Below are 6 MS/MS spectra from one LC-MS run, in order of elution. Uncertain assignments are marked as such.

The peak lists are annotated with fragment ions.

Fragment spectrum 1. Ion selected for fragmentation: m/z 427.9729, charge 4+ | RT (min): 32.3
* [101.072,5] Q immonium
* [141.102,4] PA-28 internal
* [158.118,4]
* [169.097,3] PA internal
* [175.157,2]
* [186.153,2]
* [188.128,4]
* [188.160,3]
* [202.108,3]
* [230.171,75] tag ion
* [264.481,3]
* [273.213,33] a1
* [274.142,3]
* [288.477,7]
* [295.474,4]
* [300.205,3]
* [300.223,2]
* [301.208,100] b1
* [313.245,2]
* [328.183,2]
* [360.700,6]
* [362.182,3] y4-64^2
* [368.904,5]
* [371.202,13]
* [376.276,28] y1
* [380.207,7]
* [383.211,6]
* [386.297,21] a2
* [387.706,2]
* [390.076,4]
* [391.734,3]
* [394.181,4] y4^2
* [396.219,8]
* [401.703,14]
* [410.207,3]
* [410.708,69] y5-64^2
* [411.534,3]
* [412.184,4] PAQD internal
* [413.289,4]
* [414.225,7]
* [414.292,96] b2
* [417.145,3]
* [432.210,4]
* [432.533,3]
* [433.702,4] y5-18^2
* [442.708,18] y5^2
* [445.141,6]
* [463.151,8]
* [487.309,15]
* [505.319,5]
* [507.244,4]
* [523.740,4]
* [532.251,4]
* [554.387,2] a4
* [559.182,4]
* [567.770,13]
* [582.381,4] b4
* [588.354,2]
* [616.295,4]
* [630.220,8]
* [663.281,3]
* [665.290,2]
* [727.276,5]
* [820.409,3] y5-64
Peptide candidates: {"[TMT6plex]-ALPAQDPPM[Oxidation]EK[TMT6plex] with a calcium ion in place of two protons (+37.947 Da); the site is not settled": "probable, 85%", "something unlisted": "unlikely, 15%"}
Protein: Heat shock protein beta-7 (Hspb7, P35385); Residues: 32-42; Neutral mass: 1707.862 Da

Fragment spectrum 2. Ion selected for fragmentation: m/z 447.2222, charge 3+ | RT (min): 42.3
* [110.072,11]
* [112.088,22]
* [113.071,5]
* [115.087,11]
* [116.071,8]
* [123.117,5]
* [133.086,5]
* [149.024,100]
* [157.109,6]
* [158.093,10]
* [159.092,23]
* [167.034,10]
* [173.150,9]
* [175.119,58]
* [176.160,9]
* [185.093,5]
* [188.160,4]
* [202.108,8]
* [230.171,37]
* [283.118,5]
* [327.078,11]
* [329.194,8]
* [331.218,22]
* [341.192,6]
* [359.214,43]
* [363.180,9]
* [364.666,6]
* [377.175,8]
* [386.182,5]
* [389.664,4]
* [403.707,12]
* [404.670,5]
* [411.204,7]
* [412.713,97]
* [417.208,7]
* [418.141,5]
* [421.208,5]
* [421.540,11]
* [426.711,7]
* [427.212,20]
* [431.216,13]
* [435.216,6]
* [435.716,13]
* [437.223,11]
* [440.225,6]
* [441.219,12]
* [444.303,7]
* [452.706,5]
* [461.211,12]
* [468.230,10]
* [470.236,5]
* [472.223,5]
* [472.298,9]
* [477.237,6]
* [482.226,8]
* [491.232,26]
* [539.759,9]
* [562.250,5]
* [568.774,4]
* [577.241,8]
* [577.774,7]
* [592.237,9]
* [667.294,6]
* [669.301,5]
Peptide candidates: unknown
Neutral mass: 1338.645 Da

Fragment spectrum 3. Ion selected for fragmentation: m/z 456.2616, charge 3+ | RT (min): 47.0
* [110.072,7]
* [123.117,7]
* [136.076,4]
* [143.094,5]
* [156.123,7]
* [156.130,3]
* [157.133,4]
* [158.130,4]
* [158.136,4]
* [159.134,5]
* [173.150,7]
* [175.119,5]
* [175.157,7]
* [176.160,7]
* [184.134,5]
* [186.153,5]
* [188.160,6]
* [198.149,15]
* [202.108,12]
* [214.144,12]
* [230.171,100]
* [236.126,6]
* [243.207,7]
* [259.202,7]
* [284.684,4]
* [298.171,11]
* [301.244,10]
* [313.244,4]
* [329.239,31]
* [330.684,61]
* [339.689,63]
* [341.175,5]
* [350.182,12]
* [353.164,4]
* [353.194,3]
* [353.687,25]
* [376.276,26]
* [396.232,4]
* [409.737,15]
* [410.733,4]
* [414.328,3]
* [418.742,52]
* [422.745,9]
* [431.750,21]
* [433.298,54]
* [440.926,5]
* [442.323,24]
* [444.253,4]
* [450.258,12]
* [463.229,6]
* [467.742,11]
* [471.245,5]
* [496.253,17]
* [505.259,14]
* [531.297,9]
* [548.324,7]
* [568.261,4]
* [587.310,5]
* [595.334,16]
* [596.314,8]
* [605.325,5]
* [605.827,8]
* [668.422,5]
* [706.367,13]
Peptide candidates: no peptide assigned
Neutral mass: 1365.763 Da

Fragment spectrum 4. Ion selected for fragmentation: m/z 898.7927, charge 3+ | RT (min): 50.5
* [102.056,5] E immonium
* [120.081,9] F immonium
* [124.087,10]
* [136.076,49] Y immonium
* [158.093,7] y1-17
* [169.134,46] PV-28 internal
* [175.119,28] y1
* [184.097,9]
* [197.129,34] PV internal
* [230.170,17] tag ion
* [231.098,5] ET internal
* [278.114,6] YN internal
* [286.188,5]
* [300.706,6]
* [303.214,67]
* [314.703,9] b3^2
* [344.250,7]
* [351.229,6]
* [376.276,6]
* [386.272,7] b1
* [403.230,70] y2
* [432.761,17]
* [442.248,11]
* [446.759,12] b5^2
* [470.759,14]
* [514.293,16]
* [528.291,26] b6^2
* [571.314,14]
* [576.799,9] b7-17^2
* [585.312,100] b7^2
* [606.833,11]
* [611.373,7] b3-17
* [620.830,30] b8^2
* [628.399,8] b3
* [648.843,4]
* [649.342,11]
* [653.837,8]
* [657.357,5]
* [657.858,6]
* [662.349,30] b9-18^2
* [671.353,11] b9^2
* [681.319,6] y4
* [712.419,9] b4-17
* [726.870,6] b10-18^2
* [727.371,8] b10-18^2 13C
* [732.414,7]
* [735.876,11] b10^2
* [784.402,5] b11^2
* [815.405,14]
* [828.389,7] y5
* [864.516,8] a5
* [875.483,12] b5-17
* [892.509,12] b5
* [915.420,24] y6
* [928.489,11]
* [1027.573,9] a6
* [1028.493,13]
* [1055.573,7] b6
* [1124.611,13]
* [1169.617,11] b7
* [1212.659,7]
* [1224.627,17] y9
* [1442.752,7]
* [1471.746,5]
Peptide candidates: {"[TMT6plex]-RLETYYNATEPVISFYDK[Succinyl]R": "likely, 65%", "something unlisted": "unlikely, 35%"}
Neutral mass: 2693.356 Da

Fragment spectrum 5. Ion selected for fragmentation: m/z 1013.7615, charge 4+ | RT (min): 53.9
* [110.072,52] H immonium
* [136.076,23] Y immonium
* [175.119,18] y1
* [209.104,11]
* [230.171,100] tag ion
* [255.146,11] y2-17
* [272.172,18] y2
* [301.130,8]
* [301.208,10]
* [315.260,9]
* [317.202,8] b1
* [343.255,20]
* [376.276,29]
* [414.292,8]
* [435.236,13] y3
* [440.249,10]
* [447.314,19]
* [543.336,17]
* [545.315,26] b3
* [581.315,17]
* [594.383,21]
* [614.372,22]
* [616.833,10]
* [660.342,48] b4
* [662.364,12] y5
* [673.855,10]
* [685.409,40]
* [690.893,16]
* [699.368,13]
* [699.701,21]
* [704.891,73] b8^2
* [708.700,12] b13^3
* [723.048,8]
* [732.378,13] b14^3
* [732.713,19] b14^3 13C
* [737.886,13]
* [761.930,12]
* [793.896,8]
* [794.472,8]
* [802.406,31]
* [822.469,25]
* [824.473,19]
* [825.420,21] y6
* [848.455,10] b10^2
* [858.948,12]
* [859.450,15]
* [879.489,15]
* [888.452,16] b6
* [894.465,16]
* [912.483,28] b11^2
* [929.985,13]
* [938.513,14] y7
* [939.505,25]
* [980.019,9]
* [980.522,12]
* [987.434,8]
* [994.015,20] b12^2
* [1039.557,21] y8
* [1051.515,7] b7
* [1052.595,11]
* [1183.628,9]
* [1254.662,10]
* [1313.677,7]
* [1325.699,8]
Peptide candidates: {"[TMT6plex]-SLDDVEYK[TMT6plex]PW[Trp->Kynurenin]QYHAVTDTEC[Carbamidomethyl]LTLYNIYPR": "probable, 85%", "something unlisted": "unlikely, 15%"}
Protein: Laminin subunit alpha-2 (Lama2, Q60675); Residues: 153-181; Neutral mass: 4051.017 Da

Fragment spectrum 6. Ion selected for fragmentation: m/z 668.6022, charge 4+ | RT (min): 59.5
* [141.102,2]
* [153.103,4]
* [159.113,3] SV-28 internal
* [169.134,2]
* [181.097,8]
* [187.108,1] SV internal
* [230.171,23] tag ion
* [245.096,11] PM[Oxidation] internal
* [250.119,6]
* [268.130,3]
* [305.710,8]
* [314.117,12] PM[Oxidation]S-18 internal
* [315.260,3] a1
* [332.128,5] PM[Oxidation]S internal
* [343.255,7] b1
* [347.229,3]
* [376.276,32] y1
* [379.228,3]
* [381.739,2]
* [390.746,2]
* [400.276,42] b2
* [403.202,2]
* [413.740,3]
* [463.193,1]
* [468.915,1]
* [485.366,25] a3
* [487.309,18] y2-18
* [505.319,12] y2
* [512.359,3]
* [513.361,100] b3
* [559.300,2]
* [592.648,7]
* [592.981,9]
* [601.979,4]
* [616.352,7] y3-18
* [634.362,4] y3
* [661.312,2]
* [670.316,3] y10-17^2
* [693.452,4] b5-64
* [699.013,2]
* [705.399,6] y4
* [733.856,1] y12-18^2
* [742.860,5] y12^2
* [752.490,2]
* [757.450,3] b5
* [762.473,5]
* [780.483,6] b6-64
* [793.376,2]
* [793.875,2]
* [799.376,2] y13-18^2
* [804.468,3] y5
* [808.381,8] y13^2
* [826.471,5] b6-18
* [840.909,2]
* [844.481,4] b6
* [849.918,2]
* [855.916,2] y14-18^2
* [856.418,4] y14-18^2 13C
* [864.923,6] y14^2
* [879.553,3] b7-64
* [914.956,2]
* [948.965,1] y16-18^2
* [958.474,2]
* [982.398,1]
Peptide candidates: {"[TMT6plex]-LGIPM[Oxidation]SVLMGANIASEVAEEK[TMT6plex] plus a calcium ion in place of two protons (+37.947 Da), site not determined": "probable, 85%", "something unlisted": "unlikely, 15%"}
Protein: Glycerol-3-phosphate dehydrogenase [NAD(+)], cytoplasmic (Gpd1, P13707); Residues: 140-160; Neutral mass: 2670.380 Da

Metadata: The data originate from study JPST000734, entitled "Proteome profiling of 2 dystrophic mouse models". The sample comes from Mus musculus. Recorded for this sample: strain: C57BL/6 background; material: tibialis anterior muscle; health: mixed: healthy and Duchenne muscular dystrophy models; multiplexed genotypes: wild type, mdx, mdx52 (3 mice each); fraction: IEF fraction 43. Protein cleavage by trypsin. Acquired on Q Exactive with HCD.